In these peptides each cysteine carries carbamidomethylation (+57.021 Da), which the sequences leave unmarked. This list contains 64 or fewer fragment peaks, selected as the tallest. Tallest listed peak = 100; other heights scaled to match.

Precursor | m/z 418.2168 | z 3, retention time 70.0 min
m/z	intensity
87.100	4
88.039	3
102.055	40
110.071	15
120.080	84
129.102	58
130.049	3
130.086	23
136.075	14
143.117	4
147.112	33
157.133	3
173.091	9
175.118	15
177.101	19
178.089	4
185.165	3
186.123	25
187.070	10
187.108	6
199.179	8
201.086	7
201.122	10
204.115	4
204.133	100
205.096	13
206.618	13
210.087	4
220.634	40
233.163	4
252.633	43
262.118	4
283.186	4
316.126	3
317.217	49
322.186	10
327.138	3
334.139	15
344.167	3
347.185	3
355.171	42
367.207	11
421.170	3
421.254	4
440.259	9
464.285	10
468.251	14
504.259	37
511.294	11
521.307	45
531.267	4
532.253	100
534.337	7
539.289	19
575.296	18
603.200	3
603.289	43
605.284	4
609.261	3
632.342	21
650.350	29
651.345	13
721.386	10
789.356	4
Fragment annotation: 147.112 y1, 204.133 y2, 317.217 y3, 464.285 y4, 521.307 y5, 650.350 y6, 721.386 y7, 210.087 b3^2, 532.253 b4, 603.289 b5, 789.356 b7, 129.102 y1-18, 130.086 y1-17, 186.123 y2-18, 187.108 y2-17, 632.342 y6-18, 355.171 b3-64, 539.289 b5-64, 504.259 a4, 575.296 a5, 173.091 int. AE-28, 177.101 int. GF-28, 187.070 int. EG, 201.086 int. AE, 205.096 int. GF, 316.126 int. EGF-18, 334.139 int. EGF, 88.039 immonium D, 102.055 immonium E, 120.080 immonium F
Assignment: M(ox)RDIAEGFLGK (confidence 99%)
Modifications: oxidation on M1 | Formula: C54H89N15O17S | Calculated monoisotopic mass: 1251.6282 Da | Error: +0.3 ppm | Explained intensity: 75% | Organism: Mytilus edulis | Order not shown by the fragments: M1-D3

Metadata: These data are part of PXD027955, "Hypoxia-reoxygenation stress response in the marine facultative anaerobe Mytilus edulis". Biological source: Mytilus edulis. Protease for the digest: trypsin. Tandem mass spectra were obtained on Q Exactive.